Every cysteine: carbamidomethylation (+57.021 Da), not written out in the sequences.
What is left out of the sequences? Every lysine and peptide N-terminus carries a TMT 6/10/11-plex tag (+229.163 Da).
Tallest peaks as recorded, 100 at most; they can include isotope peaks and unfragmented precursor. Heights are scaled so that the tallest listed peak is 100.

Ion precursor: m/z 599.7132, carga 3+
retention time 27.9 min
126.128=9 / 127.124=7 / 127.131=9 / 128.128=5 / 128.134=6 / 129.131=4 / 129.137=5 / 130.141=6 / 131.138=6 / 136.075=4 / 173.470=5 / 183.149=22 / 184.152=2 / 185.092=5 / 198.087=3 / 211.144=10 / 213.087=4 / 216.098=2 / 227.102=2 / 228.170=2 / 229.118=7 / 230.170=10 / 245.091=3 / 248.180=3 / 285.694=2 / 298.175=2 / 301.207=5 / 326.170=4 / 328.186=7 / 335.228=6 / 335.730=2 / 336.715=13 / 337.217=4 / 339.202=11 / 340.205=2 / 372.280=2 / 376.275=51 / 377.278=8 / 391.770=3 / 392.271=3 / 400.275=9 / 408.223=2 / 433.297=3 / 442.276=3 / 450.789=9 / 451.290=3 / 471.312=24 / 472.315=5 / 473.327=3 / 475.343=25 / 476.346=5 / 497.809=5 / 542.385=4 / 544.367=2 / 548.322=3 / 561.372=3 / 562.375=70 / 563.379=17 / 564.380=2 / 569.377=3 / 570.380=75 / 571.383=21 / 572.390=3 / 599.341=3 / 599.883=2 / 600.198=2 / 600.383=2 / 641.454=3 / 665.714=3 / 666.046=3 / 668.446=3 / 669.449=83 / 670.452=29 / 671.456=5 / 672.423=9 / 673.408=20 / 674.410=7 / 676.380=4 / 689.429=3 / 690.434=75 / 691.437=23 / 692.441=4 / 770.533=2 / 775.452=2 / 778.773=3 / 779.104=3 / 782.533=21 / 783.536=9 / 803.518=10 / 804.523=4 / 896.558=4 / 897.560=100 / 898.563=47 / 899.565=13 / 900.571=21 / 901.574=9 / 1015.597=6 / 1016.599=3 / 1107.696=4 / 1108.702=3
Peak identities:
ion	m/z
y1+ +K	376.275
y2+ +V	475.343
y3+ +S	562.375
y4+ +Q	690.434
y5+ +I	803.518
y6+ +P	900.571
y6++	450.789
y7+ +D	1015.597
b1+ +A	301.207
b2+ +V	400.275
b3+ +A	471.312
b4+ +V	570.380
b5+ +V	669.449
b6+ +I	782.533
b7+ +D	897.560
b9+ +PI	1107.696
y3-H2O+	544.367
y4-H2O+	672.423
y4-NH3+	673.408
y4-H2O++	336.715
y6-NH3++	442.276
a2+	372.280
a4+	542.385
a5+	641.454
int(PI-CO)	183.149
int(DP-CO)	185.092
int(QS-H2O)	198.087
int(PI)	211.144
int(DP)	213.087
int(QS)	216.098
int(ID)	229.118
int(IDP)	326.170
int(VID)	328.186
int(PIQ)	339.202
cleaved tag	230.170
reporter ion	126.128
reporter ion	127.124
reporter ion	127.131
reporter ion	128.128
reporter ion	128.134
reporter ion	129.131
reporter ion	129.137
reporter ion	130.141
reporter ion	131.138
int(PI-CO) 13C	184.152
y4-H2O++ 13C	337.217
int(PIQ) 13C	340.205
y1+ 13C	377.278
y6++ 13C	451.290
b3+ 13C	472.315
y2+ 13C	476.346
y3+ 13C	563.379
y3+ 13C2	564.380
b4+ 13C	571.383
b4+ 13C2	572.390
b5+ 13C	670.452
b5+ 13C2	671.456
y4-NH3+ 13C	674.410
y4+ 13C	691.437
y4+ 13C2	692.441
b6+ 13C	783.536
y5+ 13C	804.523
b7+ 13C	898.563
b7+ 13C2	899.565
y6+ 13C	901.574
y7+ 13C	1016.599
b9+ 13C	1108.702
Potential peptides:
1. AVAVVIDPIQSVK | 99%
Modified residues: only the fixed ones | Theoretical neutral mass: 1796.1177 Da | Error: +0.0 ppm | Backbone bonds with an ion: 12 of 12 | Protein: 26S proteasome regulatory subunit rpn11-like protein (CTHT_0055580, G0SC18) | Taxon: Chaetomium thermophilum | Order taken from the database: none

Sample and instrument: Source organism: Thermochaetoides thermophila. Experimental condition: strain: CGMCC 3.17990; material: mycelium; medium: CCM medium; time: 3 days growth; temperature: 30, 50 and 55 °C mixed in one TMT set; fraction: 15. Digested with trypsin. Acquisition details: instrument Q Exactive Plus, fragmentation HCD.